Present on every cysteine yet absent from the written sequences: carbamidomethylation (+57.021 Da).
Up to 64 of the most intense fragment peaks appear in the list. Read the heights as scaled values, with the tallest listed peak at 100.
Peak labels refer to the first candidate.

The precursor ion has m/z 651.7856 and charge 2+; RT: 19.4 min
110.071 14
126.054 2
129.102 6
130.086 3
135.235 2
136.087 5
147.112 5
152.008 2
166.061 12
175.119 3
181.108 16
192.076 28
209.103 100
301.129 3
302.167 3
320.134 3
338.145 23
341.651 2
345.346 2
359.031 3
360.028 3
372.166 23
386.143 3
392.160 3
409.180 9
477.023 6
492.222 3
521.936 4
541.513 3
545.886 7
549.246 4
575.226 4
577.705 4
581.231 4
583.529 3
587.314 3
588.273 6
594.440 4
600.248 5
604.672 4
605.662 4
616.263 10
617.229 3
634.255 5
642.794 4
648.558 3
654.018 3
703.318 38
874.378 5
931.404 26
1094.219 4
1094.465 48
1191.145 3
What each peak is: 110.071 is immonium H; 129.102 is y1-H2O; 130.086 is y1-NH3; 147.112 is y1; 181.108 is a2; 209.103 is b2; 301.129 is internal HY; 372.166 is b3; 409.180 is y9 2+; 492.222 is y5; 549.246 is y6; 600.248 is b6; 616.263 is y13 2+; 703.318 is y8; 874.378 is y10; 931.404 is y11; 1094.465 is y12
Sequence: AHYGGNPGGGCGAK (0.99)
Modifications: only the fixed ones | Elemental formula: C53H79N19O18S | Theoretical neutral mass: 1301.5571 Da | Bonds covered: 9 of 13 | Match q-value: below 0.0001 | Source protein: Leucine-rich repeat-containing protein 4B (Lrrc4b, P0C192) | Taxon: Mus musculus | Precursor neutral mass: 1301.557 Da | Residues the ladder does not order: P7-G8, G10-A13

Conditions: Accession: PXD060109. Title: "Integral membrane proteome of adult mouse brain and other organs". organism=Mus musculus. Experimental condition: genotype: wild type; material: forebrain; extract: integral membrane fraction (carbonate-extracted); time: adult. The proteins had been digested by trypsin.